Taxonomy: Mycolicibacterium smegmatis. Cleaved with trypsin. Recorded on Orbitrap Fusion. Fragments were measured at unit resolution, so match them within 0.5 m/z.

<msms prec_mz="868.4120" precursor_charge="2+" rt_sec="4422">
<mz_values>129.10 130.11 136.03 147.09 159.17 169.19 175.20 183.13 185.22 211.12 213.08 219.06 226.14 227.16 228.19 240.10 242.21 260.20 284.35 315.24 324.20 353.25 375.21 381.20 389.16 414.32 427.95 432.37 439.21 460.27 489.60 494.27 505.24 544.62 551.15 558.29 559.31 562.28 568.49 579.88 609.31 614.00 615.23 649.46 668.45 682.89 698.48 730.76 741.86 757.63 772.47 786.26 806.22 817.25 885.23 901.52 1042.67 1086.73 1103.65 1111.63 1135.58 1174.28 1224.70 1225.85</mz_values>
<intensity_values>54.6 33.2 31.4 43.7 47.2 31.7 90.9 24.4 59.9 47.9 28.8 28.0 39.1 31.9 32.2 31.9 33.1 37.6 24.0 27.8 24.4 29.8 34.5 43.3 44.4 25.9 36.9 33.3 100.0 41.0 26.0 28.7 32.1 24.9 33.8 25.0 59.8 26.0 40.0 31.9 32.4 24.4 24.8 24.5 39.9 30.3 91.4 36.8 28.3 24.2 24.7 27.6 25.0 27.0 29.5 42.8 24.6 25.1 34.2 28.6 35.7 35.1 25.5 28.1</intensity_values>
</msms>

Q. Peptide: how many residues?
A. Peptide length = 18 residues.

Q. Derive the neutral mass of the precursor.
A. The expression (m/z − 1.00728) × 2 evaluates to 1734.809 Da.

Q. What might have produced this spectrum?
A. DGTGSGSAMADQVVAEIK
Confidence in the match: 99%

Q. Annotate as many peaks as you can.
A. y5 = 559.31, y1-H2O = 129.10, y3 = 389.16, y1 = 147.09, y8 = 901.52, y4 = 460.27, y2 = 260.20, y10 = 1103.65, y2-H2O = 242.21, b10-H2O = 817.25, b7 = 562.28, b8-H2O = 615.23

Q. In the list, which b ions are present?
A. b7.

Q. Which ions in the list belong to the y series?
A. y1, y2, y3, y4, y5, y8 and y10.